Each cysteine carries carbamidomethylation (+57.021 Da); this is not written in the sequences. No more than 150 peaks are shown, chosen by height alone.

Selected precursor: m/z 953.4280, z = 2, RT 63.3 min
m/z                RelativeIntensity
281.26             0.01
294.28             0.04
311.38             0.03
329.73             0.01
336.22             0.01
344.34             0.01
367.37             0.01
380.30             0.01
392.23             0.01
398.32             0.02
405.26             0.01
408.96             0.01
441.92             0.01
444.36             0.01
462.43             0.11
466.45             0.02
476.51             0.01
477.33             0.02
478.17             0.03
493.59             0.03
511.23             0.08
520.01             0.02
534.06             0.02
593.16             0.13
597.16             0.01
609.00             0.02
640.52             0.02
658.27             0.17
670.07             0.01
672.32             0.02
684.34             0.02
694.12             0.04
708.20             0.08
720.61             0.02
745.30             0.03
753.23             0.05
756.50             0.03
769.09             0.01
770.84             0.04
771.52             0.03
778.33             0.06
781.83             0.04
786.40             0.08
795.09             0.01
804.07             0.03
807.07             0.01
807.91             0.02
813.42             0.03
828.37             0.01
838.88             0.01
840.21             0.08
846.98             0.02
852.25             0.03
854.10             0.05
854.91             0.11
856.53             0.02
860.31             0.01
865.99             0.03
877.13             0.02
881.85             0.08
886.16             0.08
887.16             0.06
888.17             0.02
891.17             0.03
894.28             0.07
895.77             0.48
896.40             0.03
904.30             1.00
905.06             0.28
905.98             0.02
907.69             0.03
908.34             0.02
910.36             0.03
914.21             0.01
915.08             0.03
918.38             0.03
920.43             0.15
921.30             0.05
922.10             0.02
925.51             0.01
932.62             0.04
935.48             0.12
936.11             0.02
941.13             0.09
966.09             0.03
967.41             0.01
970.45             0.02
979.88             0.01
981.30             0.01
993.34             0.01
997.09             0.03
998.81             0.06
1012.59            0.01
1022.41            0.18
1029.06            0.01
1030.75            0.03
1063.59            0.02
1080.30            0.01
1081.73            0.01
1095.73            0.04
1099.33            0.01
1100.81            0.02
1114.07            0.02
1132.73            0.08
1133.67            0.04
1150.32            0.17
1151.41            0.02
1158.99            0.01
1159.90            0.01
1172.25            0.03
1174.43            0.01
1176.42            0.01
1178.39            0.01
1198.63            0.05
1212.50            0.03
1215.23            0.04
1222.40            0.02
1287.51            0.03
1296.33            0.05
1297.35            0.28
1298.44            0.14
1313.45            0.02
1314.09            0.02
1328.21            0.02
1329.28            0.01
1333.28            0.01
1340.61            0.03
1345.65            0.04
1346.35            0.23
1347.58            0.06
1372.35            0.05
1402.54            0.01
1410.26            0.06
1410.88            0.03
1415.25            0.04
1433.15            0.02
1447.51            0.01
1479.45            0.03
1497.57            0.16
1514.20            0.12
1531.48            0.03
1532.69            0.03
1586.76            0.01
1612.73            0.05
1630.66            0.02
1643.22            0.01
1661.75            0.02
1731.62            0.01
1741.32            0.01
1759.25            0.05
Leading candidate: S[Phospho]LQSLFQQWDMSVEK (0.98)
Calculated monoisotopic mass: 1904.8380 Da; Error: +1.8 ppm; Share of listed intensity explained: 36%; Cleavages seen: 10 of 14; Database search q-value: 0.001; Protein: Predicted gene 1140 (Gm14692, A2BH01); Protein positions: 121-135
Peak labels: 478.17 [b4-H2O], 511.23 [b5-H3PO4], 593.16 [y5], 658.27 [b6-H3PO4], 708.20 [y6], 786.40 [b7-H3PO4], 813.42 [y13^2+], 894.28 [y7], 904.30 [precursor-H3PO4^2+], 1022.41 [y8], 1150.32 [y9], 1151.41 [y9 13C], 1296.33 [b10-NH3], 1297.35 [y10], 1298.44 [y10 13C], 1497.57 [y12], 1531.48 [b12], 1532.69 [b13-H3PO4], 1630.66 [b13]

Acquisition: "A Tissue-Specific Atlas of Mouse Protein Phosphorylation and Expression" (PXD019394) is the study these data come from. Species of origin: Mus musculus. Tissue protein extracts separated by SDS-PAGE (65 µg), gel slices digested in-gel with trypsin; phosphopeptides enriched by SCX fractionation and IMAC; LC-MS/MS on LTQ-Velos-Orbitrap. Protein digestion was performed with trypsin. Peptide fragmentation: CID. Low-resolution MS/MS; allow 0.5 m/z on fragment masses.